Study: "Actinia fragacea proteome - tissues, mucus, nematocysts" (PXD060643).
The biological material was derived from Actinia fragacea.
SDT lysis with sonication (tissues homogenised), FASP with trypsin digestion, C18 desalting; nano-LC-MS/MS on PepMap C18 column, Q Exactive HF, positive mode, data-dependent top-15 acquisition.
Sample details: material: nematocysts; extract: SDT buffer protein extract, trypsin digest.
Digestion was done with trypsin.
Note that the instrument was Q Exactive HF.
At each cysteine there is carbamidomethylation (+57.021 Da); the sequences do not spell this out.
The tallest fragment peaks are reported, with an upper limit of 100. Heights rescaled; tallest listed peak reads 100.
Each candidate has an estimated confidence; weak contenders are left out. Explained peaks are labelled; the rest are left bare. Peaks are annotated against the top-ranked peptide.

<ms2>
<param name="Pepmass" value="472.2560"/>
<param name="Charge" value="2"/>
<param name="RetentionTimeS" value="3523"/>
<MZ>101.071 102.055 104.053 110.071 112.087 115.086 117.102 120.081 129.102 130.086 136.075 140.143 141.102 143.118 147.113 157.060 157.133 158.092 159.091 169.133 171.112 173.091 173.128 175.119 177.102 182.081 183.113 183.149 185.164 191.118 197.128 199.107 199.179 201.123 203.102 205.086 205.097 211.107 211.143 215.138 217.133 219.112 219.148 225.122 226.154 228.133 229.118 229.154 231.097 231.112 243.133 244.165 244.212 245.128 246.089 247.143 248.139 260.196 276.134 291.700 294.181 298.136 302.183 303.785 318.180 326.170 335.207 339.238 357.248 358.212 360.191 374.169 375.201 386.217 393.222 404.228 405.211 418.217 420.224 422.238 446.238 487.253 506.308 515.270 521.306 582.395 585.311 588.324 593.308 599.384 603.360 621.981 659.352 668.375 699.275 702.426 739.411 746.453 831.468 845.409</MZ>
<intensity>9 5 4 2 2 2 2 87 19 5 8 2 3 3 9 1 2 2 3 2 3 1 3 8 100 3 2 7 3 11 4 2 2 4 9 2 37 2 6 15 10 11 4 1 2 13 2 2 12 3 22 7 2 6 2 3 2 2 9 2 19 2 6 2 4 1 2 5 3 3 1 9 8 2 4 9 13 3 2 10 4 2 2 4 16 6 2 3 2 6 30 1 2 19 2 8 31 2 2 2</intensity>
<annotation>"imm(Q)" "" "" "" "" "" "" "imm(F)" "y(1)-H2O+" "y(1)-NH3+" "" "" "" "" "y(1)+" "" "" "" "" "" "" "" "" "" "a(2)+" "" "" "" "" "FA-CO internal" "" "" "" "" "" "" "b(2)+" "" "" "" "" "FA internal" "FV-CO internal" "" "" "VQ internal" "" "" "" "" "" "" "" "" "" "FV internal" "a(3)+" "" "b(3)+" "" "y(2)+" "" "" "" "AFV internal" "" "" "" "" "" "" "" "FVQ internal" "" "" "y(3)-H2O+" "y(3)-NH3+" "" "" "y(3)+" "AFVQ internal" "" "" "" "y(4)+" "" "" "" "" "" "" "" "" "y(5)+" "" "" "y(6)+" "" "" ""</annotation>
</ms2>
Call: GFAFVQFK
Match probability: 99%
Modified residues: none
Chemical formula: C48H66N10O10
Monoisotopic mass: 942.4963 Da
Explained intensity: 59%
Protein: Heterogeneous nuclear ribonucleoprotein D-like isoform X1 (LOC116293308, A0A6P8HNI8)
Location: 71-78
Neutral mass: 942.497 Da
Residues whose order the peaks leave open: G1-F2
Probable second peptide in the scan: LEVPIFAR (2+, m/z 472.78): 175.119 y(1)+, 243.133 b(2)+, 393.222 y(3)+, 506.308 y(4)+, 603.360 y(5)+, 702.426 y(6)+, 831.468 y(7)+